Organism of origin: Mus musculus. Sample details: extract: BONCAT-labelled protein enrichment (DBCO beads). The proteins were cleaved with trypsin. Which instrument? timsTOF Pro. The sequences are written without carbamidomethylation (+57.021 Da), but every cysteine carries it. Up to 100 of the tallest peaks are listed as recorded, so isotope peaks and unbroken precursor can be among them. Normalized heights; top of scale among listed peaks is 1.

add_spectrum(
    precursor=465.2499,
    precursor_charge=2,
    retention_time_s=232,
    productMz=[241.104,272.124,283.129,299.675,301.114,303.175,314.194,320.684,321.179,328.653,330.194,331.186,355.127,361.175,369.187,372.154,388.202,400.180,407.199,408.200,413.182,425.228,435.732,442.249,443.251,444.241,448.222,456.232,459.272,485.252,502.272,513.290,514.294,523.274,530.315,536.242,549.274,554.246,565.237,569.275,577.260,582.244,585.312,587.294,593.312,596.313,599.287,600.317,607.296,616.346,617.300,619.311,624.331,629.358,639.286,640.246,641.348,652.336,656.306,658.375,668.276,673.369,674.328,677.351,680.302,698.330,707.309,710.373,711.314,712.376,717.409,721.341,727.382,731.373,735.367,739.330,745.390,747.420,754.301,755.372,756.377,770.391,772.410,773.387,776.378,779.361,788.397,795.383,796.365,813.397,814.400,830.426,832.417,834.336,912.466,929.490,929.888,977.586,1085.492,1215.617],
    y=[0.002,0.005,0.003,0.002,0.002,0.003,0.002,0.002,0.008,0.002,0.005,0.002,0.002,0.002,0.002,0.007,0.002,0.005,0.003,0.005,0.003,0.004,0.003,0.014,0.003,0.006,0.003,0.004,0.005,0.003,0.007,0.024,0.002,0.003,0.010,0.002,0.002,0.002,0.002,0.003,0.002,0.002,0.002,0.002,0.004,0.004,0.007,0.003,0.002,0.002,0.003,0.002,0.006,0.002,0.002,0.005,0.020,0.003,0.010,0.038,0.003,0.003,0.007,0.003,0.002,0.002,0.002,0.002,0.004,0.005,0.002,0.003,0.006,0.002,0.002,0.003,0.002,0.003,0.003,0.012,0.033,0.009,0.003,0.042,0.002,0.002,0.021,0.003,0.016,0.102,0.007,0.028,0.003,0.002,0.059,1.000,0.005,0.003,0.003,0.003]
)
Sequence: VGDQAQRR
Confidence: 0.99
Mods: none
Monoisotopic mass: 928.4839 Da
Precursor mass error: +1.5 ppm
Explained intensity: 82%
Bonds covered: 7 of 7
From protein: Actin-related protein 3 (Actr3, Q99JY9)
Location: 43-50
Taxon: Mus musculus
Residues the ladder does not order: none
Identified fragments: [(929.490, "prec"), (813.397, "y7-NH3"), (773.387, "y6"), (658.375, "y5"), (756.377, "y6-NH3"), (830.426, "y7"), (513.290, "y4-NH3"), (641.348, "y5-NH3"), (442.249, "y3-NH3"), (755.372, "b7"), (530.315, "y4"), (321.179, "y5-NH3++"), (814.400, "y7-NH3 isotope"), (599.287, "b6"), (372.154, "internal-GDQA"), (727.382, "a7"), (272.124, "b3"), (400.180, "b4"), (459.272, "y3"), (443.251, "y3-NH3 isotope"), (407.199, "y7-NH3++"), (314.194, "y2-NH3"), (582.244, "b6-NH3"), (301.114, "internal-GDQ"), (369.187, "b7-H2O++"), (514.294, "y4-NH3 isotope")]